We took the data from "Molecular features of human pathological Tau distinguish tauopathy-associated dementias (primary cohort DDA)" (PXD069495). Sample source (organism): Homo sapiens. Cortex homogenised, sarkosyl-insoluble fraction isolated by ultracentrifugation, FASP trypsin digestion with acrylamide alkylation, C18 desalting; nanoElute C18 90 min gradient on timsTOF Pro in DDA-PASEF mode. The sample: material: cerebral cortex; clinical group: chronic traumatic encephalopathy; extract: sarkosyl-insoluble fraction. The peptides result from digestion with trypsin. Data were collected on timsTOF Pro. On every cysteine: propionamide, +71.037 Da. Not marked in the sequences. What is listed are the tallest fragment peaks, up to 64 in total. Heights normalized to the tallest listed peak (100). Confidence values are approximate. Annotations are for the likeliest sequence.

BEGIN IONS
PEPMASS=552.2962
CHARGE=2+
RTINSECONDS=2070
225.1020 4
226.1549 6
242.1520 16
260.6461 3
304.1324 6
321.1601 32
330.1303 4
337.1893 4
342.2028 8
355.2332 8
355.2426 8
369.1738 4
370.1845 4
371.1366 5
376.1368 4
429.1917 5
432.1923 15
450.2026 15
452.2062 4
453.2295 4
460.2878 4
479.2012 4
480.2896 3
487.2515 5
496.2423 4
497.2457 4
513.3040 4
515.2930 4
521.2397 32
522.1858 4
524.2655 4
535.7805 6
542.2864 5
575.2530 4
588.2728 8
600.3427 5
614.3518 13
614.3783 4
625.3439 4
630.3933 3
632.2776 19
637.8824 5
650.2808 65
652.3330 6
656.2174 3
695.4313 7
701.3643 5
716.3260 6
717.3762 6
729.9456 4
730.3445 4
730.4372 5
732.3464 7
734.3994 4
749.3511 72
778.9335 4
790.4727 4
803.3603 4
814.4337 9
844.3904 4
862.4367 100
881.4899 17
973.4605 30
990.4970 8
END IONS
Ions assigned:
321.16,y2 +CK
450.20,y3 +E
521.24,y4 +A
650.28,y5 +E
749.35,y6 +V
862.44,y7 +L
990.50,y8 +Q
242.15,b2 +LQ
355.23,b3 +L
304.13,y2-NH3
432.19,y3-H2O
632.28,y5-H2O
973.46,y8-NH3
330.13,EAE internal
342.20,LVE internal
Candidate: LQLVEAECK (confidence 0.99)
Mods: only the fixed ones
Elemental formula: C47H82N12O16S
Theoretical neutral mass: 1102.5692 Da
Backbone bonds with an ion: 7 of 8
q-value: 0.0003
Source protein: Rab GTPase-activating protein 1 (RABGAP1, Q9Y3P9)
Residues: 1019-1027
Taxon: Homo sapiens
Measured neutral mass: 1102.578 Da
Order taken from the database: C8-K9